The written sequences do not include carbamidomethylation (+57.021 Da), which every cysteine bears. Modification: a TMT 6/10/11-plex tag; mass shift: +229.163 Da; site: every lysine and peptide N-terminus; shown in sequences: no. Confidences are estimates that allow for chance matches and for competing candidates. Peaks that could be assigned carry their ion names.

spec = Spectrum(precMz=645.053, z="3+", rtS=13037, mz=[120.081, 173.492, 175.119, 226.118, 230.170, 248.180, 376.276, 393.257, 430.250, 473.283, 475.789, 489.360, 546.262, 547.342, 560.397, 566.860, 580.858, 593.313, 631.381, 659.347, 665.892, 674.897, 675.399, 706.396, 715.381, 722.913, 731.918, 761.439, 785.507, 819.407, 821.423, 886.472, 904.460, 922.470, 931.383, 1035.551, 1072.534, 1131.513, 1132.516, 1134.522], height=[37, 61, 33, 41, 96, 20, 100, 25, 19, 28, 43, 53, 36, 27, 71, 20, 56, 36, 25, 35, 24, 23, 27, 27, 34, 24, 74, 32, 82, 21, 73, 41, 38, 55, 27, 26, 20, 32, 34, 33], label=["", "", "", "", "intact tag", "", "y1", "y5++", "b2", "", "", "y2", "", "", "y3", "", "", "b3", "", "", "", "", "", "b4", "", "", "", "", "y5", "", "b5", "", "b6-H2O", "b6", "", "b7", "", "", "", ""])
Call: AEYLDTLIPQALK
Certainty: 0.99
PTMs: only the fixed ones; Chemical formula: C84[13C]8H151N17[15N]2O25; Share of listed intensity explained: 44%; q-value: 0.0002; Measured neutral mass: 1932.137 Da

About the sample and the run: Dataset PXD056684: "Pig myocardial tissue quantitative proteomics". The sample comes from Sus scrofa domesticus. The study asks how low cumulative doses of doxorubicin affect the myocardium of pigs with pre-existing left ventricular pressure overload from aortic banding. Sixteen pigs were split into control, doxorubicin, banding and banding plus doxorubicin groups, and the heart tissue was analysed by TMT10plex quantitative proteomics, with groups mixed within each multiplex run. Experimental condition: strain: Large White; material: myocardial tissue. Digestion: trypsin. Data were collected with HCD fragmentation on Orbitrap Fusion.